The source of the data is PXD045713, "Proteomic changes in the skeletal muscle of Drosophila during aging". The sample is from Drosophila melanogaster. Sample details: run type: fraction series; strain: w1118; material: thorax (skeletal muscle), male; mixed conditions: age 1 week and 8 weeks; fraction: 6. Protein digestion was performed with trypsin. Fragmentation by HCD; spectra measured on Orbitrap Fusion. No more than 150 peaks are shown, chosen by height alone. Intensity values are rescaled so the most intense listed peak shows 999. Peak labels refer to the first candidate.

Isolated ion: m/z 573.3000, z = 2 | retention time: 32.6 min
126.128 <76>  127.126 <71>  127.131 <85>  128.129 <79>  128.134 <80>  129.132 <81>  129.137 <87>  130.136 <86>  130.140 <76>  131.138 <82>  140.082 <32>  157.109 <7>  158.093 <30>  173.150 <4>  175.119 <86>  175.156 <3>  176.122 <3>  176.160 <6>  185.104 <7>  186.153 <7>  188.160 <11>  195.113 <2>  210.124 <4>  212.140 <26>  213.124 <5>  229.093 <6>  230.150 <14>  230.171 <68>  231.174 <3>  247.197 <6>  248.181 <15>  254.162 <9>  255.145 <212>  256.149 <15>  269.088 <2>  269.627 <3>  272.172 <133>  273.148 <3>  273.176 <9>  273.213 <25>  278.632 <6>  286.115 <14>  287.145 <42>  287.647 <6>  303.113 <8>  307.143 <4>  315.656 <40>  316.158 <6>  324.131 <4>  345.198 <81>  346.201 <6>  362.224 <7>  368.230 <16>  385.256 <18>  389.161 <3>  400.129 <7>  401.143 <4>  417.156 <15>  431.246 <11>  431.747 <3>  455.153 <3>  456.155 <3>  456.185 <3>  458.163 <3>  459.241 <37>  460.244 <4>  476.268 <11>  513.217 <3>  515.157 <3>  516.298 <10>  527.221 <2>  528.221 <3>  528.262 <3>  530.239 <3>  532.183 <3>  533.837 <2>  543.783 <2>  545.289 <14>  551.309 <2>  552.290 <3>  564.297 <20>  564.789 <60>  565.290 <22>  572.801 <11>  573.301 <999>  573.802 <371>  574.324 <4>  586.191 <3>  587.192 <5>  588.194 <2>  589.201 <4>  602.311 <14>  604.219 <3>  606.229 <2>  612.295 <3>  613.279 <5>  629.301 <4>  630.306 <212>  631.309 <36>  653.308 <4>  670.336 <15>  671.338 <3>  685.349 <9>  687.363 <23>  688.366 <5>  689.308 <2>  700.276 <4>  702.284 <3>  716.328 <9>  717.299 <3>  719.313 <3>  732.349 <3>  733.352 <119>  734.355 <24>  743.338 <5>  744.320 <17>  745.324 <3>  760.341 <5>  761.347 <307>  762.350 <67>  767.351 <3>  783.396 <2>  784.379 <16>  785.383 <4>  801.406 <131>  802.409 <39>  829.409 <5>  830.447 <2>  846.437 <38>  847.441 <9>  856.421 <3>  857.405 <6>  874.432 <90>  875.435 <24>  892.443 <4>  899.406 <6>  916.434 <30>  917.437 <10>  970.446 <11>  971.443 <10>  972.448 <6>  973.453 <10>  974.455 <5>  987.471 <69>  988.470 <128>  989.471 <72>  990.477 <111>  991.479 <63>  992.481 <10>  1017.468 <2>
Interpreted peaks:
y1 +R 175.119
y2 +P 272.172
y3 +I 385.256
y4 +M 516.298
y6 +NG 687.363
y7 +N 801.406
b1 +[TMT6plex]-D 345.198
b2 +N 459.241
b4 +NG 630.306
b5 +M 761.347
b6 +I 874.432
y1-H2O 157.109
y1-NH3 158.093
y2-H2O 254.162
y2-NH3 255.145
y3-NH3 368.230
y6-NH3 670.336
y7-NH3 784.379
b4-H2O 612.295
b4-NH3 613.279
b5-H2O 743.338
b5-NH3 744.320
b6-H2O 856.421
b6-NH3 857.405
a2 431.246
a3 545.289
a4 602.311
a5 733.352
a6 846.437
precursor-H2O^2 564.297
precursor-NH3^2 564.789
precursor^2 573.301
internal-NN 229.093
internal-NNG 286.115
internal-NGM 303.113
internal-NNGM 417.156
cleaved tag 230.171
tag reporter 126.128
tag reporter 127.126
tag reporter 127.131
tag reporter 128.129
tag reporter 128.134
tag reporter 129.132
tag reporter 129.137
tag reporter 130.136
tag reporter 130.140
tag reporter 131.138
y1 iso1 176.122
cleaved tag iso1 231.174
y2-NH3 iso1 256.149
y2 iso1 273.176
b1 iso1 346.201
b2 iso1 460.244
precursor-NH3^2 iso1 565.290
precursor^2 iso1 573.802
b4 iso1 631.309
y6-NH3 iso1 671.338
y6 iso1 688.366
a5 iso1 734.355
b5-NH3 iso1 745.324
b5 iso1 762.350
y7-NH3 iso1 785.383
y7 iso1 802.409
a6 iso1 847.441
b6 iso1 875.435
Peptide: [TMT6plex]-DNNGMIPR (confidence 0.99)
Modifications: a TMT 6/10/11-plex tag on the N-terminus; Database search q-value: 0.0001; Protein match: Short stop, isoform H (shot, A1Z9J3); Position in protein: 8386-8393; Residues the ladder does not order: N3-G4